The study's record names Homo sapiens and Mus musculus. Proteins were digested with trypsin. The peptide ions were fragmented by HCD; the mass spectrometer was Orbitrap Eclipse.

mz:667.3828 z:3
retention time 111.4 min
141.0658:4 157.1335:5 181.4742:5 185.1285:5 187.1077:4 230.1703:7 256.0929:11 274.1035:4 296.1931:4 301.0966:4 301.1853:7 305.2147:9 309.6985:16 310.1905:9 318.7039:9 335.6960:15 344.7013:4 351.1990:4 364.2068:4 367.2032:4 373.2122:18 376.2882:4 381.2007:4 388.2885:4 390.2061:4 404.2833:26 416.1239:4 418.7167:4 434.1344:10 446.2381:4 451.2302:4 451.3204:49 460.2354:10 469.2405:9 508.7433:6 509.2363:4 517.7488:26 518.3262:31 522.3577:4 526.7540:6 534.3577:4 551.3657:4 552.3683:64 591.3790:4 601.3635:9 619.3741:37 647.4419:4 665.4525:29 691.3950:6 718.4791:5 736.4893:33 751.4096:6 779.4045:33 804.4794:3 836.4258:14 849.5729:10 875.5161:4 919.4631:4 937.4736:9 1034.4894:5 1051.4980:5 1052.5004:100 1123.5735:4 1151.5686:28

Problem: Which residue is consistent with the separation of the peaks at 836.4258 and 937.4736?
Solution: The gap amounts to 101.0478; the matching residue is threonine (T) at residue mass 101.0477.

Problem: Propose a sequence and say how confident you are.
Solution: [+304.2071]-VNTC[+57.0215]GTDVIALTK[+304.2071], near certain, 99%

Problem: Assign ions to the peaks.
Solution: 157.1335: int. IA-CO, 185.1285: int. IA, 256.0929: int. GTD-H2O, 274.1035: int. GTD, 305.2147: tag ion, 376.2882: a1, 404.2833: b1, 434.1344: int. C[+57.0215]GTD, 451.3204: y1, 518.3262: b2, 534.3577: y2-H2O, 552.3683: y2, 591.3790: a3, 601.3635: b3-H2O, 619.3741: b3, 647.4419: y3-H2O, 665.4525: y3, 691.3950: y10++, 718.4791: y4-H2O, 736.4893: y4, 751.4096: a4, 779.4045: b4, 836.4258: b5, 849.5729: y5, 919.4631: b6-H2O, 937.4736: b6, 1034.4894: b7-H2O, 1052.5004: b7, 1123.5735: a8, 1151.5686: b8